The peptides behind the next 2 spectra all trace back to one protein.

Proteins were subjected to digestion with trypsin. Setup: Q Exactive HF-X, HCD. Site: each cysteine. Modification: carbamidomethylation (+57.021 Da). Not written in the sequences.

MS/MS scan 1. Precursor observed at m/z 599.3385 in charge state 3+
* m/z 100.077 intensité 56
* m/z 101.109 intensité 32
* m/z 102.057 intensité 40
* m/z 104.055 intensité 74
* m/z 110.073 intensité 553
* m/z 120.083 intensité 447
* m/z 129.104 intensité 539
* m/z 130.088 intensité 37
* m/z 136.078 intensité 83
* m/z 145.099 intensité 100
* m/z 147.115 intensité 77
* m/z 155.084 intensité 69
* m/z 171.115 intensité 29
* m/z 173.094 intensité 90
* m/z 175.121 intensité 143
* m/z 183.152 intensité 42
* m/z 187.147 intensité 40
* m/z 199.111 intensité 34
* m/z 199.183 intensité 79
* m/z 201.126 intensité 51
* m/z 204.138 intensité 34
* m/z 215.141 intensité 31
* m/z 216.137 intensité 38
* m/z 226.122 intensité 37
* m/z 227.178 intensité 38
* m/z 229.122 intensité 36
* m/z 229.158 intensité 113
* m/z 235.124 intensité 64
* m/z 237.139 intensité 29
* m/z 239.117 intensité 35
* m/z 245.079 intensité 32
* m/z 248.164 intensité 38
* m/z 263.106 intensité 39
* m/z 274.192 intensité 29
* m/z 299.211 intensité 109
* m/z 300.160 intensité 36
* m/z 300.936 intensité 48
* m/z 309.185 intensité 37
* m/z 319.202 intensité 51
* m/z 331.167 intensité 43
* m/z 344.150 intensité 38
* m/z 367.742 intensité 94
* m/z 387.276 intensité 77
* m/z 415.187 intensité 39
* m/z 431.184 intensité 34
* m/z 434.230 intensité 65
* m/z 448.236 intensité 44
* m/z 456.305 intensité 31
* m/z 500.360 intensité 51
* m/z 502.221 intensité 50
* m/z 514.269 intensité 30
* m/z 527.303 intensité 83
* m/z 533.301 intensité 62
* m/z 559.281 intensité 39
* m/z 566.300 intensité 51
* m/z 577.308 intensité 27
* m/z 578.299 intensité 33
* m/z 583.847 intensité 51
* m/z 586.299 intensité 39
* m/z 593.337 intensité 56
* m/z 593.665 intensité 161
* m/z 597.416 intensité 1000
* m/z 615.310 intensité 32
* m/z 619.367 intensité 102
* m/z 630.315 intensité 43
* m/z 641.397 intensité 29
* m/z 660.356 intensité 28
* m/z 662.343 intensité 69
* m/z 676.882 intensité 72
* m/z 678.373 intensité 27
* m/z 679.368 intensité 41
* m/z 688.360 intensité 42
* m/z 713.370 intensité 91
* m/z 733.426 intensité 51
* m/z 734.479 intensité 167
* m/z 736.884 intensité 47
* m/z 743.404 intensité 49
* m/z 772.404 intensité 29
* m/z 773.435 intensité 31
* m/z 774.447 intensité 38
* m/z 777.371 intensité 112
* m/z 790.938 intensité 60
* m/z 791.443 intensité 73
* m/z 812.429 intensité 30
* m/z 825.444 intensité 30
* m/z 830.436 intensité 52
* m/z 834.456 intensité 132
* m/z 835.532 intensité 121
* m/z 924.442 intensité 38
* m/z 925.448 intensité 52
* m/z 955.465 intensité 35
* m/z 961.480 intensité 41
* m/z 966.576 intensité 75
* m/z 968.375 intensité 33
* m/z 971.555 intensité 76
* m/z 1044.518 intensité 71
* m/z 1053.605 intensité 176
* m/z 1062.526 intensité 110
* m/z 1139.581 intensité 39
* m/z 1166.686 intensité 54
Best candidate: KSDLDALSMTHPILVR, confident, 99%
Peaks accounted for:
175.121 y1
274.192 y2
387.276 y3
500.360 y4
597.416 y5
299.211 y5^2
734.479 y6
367.742 y6^2
835.532 y7
966.576 y8
1053.605 y9
527.303 y9^2
1166.686 y10
583.847 y10^2
619.367 y11^2
676.882 y12^2
733.426 y13^2
790.938 y14^2
834.456 y15^2
216.137 b2
331.167 b3
559.281 b5
630.315 b6
743.404 b7
830.436 b8
961.480 b9
1062.526 b10
825.444 y15-18^2
199.111 b2-17
812.429 b8-18
1044.518 b10-18
101.109 a1
593.337 precursor-18^3
593.665 precursor-17^3
199.183 internal IL-28
201.126 internal LS
227.178 internal IL
229.122 internal DL
235.124 internal HP
239.117 internal TH
300.160 internal LDA
344.150 internal DLD
415.187 internal DLDA
431.184 internal SDLD
104.055 immonium M
110.073 immonium H
791.443 y14^2+i

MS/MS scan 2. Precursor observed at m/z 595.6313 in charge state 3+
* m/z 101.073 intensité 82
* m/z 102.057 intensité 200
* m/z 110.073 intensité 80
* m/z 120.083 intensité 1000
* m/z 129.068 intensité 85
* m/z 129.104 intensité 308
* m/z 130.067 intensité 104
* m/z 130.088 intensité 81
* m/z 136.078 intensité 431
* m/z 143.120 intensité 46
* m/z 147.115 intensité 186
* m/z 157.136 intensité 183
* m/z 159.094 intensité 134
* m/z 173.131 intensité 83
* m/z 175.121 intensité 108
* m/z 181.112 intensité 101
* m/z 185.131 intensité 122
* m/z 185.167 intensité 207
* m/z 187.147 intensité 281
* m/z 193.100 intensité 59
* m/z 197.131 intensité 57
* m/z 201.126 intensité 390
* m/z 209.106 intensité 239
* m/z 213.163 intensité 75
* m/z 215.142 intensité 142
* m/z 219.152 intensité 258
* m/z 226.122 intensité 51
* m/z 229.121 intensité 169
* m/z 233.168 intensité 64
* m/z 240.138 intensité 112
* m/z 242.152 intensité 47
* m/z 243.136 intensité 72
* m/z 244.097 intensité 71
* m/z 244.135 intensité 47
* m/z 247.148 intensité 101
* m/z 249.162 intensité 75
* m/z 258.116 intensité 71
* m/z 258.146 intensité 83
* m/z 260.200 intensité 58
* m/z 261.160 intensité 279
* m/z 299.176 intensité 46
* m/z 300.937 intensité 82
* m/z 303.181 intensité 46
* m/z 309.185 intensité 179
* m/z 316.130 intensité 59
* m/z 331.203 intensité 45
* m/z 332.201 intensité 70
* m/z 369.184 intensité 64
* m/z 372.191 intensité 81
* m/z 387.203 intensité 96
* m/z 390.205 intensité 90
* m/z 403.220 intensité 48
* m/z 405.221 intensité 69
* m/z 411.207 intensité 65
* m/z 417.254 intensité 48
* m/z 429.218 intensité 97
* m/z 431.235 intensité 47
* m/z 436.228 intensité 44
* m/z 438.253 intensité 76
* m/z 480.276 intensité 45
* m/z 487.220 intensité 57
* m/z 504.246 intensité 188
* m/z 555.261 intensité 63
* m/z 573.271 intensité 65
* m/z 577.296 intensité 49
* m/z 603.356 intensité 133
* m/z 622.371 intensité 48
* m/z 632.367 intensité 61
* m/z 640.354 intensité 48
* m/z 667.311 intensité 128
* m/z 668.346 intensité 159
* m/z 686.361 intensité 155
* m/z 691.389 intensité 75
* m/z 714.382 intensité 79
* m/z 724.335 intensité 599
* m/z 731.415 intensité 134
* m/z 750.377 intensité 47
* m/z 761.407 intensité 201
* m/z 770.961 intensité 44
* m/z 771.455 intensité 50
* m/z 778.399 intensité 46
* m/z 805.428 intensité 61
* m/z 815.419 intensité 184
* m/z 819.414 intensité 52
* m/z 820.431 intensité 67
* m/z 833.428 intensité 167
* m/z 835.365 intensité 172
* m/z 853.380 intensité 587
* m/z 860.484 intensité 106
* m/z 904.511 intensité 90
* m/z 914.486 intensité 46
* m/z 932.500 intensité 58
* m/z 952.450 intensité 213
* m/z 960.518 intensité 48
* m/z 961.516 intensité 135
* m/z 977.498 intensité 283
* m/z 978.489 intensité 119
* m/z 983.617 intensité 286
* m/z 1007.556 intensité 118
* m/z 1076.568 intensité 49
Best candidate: EKEWLFVEGYNENK, confident, 99%
Peaks accounted for:
147.115 y1
261.160 y2
390.205 y3
504.246 y4
667.311 y5
724.335 y6
853.380 y7
952.450 y8
258.146 b2
573.271 b4
686.361 b5
833.428 b6
932.500 b7
129.104 y1-18
130.088 y1-17
244.135 y2-17
372.191 y3-18
487.220 y4-17
835.365 y7-18
819.414 y13-18^2
240.138 b2-18
369.184 b3-18
555.261 b4-18
668.346 b5-18
815.419 b6-18
914.486 b7-18
102.057 a1
904.511 a7
201.126 internal VE-28
219.152 internal FV-28
229.121 internal VE
244.097 internal NE
247.148 internal FV
411.207 internal EWL-18
429.218 internal EWL
120.083 immonium F
136.078 immonium Y
159.094 immonium W

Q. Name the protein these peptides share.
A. Amidohydrolase (RAK27_16275, A0AAW9K6H0, Carnobacterium maltaromaticum).

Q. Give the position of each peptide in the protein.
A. EKEWLFVEGYNENK (101-114), KSDLDALSMTHPILVR (124-139).

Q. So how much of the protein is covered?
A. The peptides cover 30 of the 529 residues, i.e. 6%.